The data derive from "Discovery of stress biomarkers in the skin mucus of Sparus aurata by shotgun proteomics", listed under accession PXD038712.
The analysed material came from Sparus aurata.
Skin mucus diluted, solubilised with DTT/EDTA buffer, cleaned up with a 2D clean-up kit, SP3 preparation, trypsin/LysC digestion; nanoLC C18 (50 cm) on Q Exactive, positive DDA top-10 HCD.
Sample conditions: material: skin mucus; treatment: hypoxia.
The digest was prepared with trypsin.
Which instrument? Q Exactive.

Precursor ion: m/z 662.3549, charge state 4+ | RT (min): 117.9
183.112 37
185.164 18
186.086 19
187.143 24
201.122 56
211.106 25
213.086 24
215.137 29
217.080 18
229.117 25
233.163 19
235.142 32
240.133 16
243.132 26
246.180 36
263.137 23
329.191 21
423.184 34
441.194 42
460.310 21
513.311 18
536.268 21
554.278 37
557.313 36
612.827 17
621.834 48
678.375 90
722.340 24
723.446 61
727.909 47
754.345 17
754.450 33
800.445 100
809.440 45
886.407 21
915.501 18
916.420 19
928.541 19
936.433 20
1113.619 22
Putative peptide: EVETIQTDIYVLEGQKPQDTIVK
Match confidence: high, 99%
Modified residues: none
Chemical formula: C117H192N28O41
Precursor mass error: +4.0 ppm
Explained intensity: 68%
From protein: Periplakin (PPL, A0A671V0I1)
Location: 913-935
Taxon: Sparus aurata
Observed mass: 2645.390 Da
Stretches of unproven order: E1-V2, E3-D8, G14-Q15, P17-D19, T20-I21, V22-K23
What each peak is:
183.112 37 n/a
185.164 18 n/a
186.086 19 internal GQ
187.143 24 internal TI-CO
201.122 56 a_2
211.106 25 b_2-H2O
213.086 24 n/a
215.137 29 internal TI
217.080 18 internal TD
229.117 25 b_2
233.163 19 n/a
235.142 32 internal YV-CO
240.133 16 n/a
243.132 26 internal LE
246.180 36 y_2
263.137 23 internal YV
329.191 21 n/a
423.184 34 n/a
441.194 42 b_4-H2O
460.310 21 y_4
513.311 18 n/a
536.268 21 n/a
554.278 37 b_5-H2O
557.313 36 y_10++
612.827 17 y_11-H2O++
621.834 48 y_11++
678.375 90 y_12++
722.340 24 n/a
723.446 61 n/a
727.909 47 y_13++
754.345 17 n/a
754.450 33 n/a
800.445 100 y_7
809.440 45 y_14++
886.407 21 n/a
915.501 18 n/a
916.420 19 b_8
928.541 19 y_8
936.433 20 n/a
1113.619 22 y_10